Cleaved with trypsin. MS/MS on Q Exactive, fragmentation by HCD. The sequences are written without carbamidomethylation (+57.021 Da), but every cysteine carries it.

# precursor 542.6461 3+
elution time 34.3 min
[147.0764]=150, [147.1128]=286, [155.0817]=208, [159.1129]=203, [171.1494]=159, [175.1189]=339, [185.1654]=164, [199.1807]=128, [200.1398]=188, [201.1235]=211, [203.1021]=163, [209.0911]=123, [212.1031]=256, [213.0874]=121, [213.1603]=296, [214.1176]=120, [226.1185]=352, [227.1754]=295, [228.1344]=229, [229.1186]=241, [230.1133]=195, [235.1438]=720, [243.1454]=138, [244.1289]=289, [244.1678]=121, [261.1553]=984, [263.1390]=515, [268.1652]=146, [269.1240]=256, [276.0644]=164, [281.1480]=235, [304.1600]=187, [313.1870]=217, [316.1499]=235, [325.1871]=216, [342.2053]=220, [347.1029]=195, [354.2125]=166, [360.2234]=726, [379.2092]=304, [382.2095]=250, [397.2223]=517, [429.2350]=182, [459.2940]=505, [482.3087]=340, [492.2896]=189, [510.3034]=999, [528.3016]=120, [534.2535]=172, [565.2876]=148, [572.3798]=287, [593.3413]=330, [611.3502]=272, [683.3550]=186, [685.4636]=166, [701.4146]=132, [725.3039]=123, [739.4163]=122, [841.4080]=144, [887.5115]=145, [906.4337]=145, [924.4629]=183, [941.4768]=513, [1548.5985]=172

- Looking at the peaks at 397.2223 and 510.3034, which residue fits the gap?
  Between the peaks lies a gap of 113.0811, matching leucine or isoleucine (L/I), for which the residue mass is 113.0841.

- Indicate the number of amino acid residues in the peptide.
  Residue count: 16.

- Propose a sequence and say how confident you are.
  KGGPGITQSDLLVVNK
Confidence in the match: 99%

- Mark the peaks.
  * 510.3034 = b6
* 261.1553 = y2
* 360.2234 = y3
* 397.2223 = b5
* 941.4768 = b10
* 459.2940 = y4
* 226.1185 = b3-NH3
* 482.3087 = a6
* 593.3413 = b7-H2O
* 379.2092 = b5-H2O
* 213.1603 = int(LV)
* 227.1754 = int(LL)
* 244.1289 = y2-NH3
* 572.3798 = y5
* 147.1128 = y1
* 611.3502 = b7
* 212.1031 = int(GGP)
* 269.1240 = int(GGPG)
* 229.1186 = int(DL)
* 316.1499 = int(SDL)
* 342.2053 = int(DLL)
* 313.1870 = int(VVN)
* 325.1871 = int(GPGI)
* 201.1235 = int(DL-CO)
* 155.0817 = int(GP)
* 230.1133 = int(TQ)
* 492.2896 = b6-H2O
* 429.2350 = int(SDLL)
* 685.4636 = y6
* 185.1654 = int(LV-CO)
* 268.1652 = int(PGI)
* 887.5115 = y8
* 243.1454 = b3
* 199.1807 = int(LL-CO)
* 739.4163 = b8
* 214.1176 = int(VN)